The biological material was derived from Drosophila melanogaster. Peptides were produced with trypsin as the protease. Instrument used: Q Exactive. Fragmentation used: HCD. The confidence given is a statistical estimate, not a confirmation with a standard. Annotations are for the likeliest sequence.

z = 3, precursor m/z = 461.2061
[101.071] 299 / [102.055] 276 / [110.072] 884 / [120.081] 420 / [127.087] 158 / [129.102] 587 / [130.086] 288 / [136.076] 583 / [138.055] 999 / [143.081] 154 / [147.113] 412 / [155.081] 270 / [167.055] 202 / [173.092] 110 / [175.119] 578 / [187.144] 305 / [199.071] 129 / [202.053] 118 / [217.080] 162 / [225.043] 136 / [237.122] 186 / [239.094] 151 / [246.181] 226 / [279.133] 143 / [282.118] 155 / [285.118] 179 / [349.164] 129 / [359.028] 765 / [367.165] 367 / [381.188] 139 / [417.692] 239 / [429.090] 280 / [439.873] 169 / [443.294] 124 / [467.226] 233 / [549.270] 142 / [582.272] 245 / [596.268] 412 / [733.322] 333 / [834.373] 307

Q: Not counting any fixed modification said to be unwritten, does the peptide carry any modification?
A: Yep: oxidation on M2.

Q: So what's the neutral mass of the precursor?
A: First m/z − 1.00728, then × 3: 1380.596 Da.

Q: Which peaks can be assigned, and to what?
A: 102.055 immonium E; 110.072 immonium H; 136.076 immonium Y; 155.081 b(2)-CH4SO; 175.119 y(1); 367.165 y(5)(2+); 417.692 y(6)(2+); 439.873 parent-CH4SO(3+); 467.226 y(3); 582.272 y(9)(2+); 596.268 y(4); 733.322 y(5); 834.373 y(6)

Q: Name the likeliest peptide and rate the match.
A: AM(+15.99)DTLTHEYER
Chance of being right: 0.99

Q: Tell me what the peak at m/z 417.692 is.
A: m/z 417.692 is y(6)(2+): the last 6 residues (THEYER), charge 2+.

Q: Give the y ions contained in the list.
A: y1, y3, y4, y5, y6 and y9.